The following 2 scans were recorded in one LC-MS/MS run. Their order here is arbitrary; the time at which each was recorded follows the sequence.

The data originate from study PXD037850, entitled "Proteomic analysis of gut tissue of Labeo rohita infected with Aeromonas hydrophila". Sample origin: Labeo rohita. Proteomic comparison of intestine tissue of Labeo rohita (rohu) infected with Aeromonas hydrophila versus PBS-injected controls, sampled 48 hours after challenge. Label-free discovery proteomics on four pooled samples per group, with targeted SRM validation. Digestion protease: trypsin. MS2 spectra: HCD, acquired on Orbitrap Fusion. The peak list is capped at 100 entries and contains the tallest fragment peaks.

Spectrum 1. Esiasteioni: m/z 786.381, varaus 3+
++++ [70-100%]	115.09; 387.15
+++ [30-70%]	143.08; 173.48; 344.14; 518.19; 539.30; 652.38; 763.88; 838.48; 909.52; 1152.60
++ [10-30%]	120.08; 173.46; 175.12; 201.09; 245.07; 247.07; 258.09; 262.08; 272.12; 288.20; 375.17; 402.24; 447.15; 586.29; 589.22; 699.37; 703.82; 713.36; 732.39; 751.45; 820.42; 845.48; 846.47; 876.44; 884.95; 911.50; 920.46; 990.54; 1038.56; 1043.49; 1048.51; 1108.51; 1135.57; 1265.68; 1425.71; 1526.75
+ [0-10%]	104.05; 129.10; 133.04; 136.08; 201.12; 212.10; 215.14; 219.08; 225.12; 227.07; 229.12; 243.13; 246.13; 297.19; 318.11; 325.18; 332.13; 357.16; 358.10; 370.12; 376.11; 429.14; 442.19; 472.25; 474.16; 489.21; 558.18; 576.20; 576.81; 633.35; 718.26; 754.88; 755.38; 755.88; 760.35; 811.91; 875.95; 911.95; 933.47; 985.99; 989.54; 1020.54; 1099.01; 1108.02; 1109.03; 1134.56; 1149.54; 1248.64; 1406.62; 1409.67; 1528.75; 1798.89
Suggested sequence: [Carbamyl]-VEDMAELTC[Carbamidomethyl]LNEASVLHNLR (probable, 90%)
Ions assigned:
  387.15 b(3)
  115.09 a(1)
  143.08 b(1)
  1152.60 y(10)
  539.30 y(4)
  838.48 y(7)
  652.38 y(5)
  909.52 y(8)
  763.88 y(13)(2+)
  518.19 b(4)
  1265.68 y(11)
  884.95 y(15)(2+)
  920.46 y(16)(2+)
  820.42 y(14)(2+)
  713.36 y(12)(2+)
  402.24 y(3)
  245.07 ED internal
  1038.56 y(9)
  751.45 y(6)
  1425.71 y(12)
  175.12 y(1)
  272.12 b(2)
  447.15 EDMA internal
  1526.75 y(13)
  201.09 AE internal
  589.22 b(5)
  1043.49 y(18)(2+)
  262.08 TC[Carbamidomethyl] internal
  288.20 y(2)
  1108.51 y(19)(2+) 13C
  876.44 y(15)-17(2+)
  1135.57 y(10)-17
  375.17 LTC[Carbamidomethyl] internal
  247.07 DM internal
  376.11 EDM internal
  755.88 y(13)-17(2+) 13C
  215.14 LT internal
  243.13 EL internal
  332.13 MAE internal
  875.95 y(15)-18(2+)
  811.91 y(14)-17(2+)
  318.11 DMA internal
  133.04 imm(C(cam))
  911.95 y(16)-17(2+)
  104.05 imm(M)
  576.81 y(10)(2+)
  358.10 EDM-18 internal
  1108.02 y(19)(2+)
  1099.01 y(19)-18(2+)
  985.99 y(17)(2+)
  227.07 ED-18 internal
  1020.54 y(9)-18
  225.12 EL-18 internal
  755.38 y(13)-17(2+)
  357.16 LTC[Carbamidomethyl]-18 internal
  219.08 DM-28 internal
  718.26 b(6)
  754.88 y(13)-18(2+)
  489.21 TC[Carbamidomethyl]LN internal
tR = 96.1 min

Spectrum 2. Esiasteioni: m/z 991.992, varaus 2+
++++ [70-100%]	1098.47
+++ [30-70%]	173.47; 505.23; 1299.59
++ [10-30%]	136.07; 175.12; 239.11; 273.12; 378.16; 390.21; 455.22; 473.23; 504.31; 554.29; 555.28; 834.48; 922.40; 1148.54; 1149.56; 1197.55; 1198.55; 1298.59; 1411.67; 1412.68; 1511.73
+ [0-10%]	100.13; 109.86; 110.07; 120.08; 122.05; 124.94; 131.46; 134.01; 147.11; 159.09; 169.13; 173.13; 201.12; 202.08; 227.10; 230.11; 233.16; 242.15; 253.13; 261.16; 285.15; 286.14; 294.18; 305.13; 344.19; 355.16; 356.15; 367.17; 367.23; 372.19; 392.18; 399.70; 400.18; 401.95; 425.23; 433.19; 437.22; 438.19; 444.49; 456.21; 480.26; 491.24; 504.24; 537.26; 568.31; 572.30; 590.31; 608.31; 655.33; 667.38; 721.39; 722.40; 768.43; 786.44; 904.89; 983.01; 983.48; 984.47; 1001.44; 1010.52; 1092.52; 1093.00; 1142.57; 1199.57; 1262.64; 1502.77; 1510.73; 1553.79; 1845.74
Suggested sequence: TVSNAVITVPAYFN[Deamidated]DSQR (confident, 98%)
Ions assigned:
  1098.47 y(9)
  505.23 y(4)
  1299.59 y(11) 13C
  1298.59 y(11)
  1412.68 y(12) 13C
  1411.67 y(12)
  473.23 b(5)
  390.21 y(3)
  455.22 b(5)-18
  136.07 imm(Y)
  554.29 b(6)-18
  1198.55 y(10) 13C
  273.12 SNA internal
  1511.73 y(13) 13C
  1197.55 y(10)
  175.12 y(1)
  572.30 b(6)
  456.21 b(5)-17
  372.19 VSNA internal
  201.12 b(2)
  1510.73 y(13)
  983.48 p-17(2+)
  768.43 b(8)-18
  120.08 imm(F)
  667.38 b(7)-18
  173.13 a(2)
  285.15 NAV internal
  786.44 b(8)
tR = 79.4 min